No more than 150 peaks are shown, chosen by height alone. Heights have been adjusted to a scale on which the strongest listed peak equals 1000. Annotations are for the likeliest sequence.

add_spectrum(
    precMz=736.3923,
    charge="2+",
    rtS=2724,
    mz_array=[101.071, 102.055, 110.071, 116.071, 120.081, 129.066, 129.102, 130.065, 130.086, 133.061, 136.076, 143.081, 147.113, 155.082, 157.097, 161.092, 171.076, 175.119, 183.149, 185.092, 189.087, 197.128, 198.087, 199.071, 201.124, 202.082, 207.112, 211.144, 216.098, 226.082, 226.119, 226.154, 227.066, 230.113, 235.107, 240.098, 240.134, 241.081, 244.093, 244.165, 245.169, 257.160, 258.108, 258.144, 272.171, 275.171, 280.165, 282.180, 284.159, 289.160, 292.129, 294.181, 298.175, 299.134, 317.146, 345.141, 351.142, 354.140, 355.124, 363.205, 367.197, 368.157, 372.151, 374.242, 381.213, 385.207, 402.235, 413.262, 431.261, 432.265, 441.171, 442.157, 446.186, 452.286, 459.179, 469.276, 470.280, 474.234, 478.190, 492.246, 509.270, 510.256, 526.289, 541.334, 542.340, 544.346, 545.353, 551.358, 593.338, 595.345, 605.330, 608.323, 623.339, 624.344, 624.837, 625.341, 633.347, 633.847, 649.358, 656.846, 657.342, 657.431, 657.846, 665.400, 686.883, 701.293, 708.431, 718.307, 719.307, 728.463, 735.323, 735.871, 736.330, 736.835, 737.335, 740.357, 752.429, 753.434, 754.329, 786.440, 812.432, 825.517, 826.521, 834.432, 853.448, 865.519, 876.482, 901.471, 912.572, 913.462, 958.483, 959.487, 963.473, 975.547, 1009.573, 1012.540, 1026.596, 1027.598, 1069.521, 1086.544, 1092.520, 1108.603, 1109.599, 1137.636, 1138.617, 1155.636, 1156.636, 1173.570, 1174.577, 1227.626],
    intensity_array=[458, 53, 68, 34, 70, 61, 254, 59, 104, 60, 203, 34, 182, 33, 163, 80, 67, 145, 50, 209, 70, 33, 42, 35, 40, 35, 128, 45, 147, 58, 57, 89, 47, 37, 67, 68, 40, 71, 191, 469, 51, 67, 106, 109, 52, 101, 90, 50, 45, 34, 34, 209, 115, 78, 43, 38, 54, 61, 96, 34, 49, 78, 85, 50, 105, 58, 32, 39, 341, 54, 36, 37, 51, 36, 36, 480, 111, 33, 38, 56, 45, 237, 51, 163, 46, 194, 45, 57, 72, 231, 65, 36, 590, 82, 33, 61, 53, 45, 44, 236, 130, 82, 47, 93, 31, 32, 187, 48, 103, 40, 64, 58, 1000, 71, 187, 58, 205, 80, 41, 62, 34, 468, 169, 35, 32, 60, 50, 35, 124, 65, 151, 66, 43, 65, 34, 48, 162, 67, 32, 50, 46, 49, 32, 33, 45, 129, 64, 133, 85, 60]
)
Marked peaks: 101.071: imm. Q, 102.055: imm. E, 129.102: y1-H2O, 130.086: y1-NH3, 147.113: y1, 161.092: a2, 171.076: b2-H2O, 189.087: b2, 257.160: y2-H2O, 258.144: y2-NH3, 275.171: y2, 282.180: internal PAL, 299.134: b3-H2O, 317.146: b3, 345.141: internal SQE, 354.140: internal QEN-H2O, 372.151: internal QEN, 374.242: y3, 413.262: y8++, 431.261: y4, 432.265: y4 M+1, 446.186: b4, 452.286: internal PALLG, 459.179: internal SQEN, 544.346: y5, 545.353: y5 M+1, 551.358: internal PALLGV, 633.347: y12-H2O++, 633.847: y12-H2O++ M+1, 657.431: y6, 728.463: y7, 825.517: y8, 826.521: y8 M+1, 1009.573: y10-NH3, 1026.596: y10, 1027.598: y10 M+1, 1137.636: y11-H2O, 1138.617: y11-NH3, 1155.636: y11, 1156.636: y11 M+1
Sequences that fit:
- TSQENSPALLGVQK, 0.99
Modifications: none; Chemical formula: C62H106N18O23; Mass error: +1.5 ppm; Matched intensity: 28%; Backbone bonds with an ion: 11 of 13; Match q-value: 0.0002

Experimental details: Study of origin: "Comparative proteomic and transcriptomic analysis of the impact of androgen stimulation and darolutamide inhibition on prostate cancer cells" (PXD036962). The sample comes from Homo sapiens. Recorded for this sample: strain: VCaP; material: prostate cancer cell line. Digestion of the proteins employed trypsin. Acquisition details: instrument Q Exactive Plus, fragmentation HCD.